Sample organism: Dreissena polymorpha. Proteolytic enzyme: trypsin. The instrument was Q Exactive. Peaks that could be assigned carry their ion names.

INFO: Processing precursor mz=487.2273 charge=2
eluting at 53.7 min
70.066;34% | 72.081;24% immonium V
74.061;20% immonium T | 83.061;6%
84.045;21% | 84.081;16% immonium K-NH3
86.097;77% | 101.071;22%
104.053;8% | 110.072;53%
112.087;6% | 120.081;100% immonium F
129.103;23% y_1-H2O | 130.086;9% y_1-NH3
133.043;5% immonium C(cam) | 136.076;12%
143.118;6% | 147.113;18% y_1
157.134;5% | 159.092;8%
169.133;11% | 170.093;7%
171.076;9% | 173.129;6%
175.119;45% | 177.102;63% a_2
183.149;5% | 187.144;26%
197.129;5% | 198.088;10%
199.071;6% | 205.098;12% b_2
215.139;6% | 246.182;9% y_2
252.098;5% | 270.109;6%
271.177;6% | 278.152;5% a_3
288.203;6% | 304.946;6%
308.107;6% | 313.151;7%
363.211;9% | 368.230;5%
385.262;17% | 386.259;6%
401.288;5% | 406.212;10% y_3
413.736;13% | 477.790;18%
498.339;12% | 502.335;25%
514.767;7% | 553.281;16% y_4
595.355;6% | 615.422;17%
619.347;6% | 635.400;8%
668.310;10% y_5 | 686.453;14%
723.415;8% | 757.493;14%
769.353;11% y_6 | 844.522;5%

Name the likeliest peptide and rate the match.
#1 GFTDFC[Carbamidomethyl]VK [very high]
Likely co-fragmented peptide: QSAALTLLR/2 at m/z 486.80, with y_1 175.119, y_2 288.203, y_3 401.288, y_4 502.335, y_5 615.422, y_6 686.453, y_7 757.493, y_8 844.522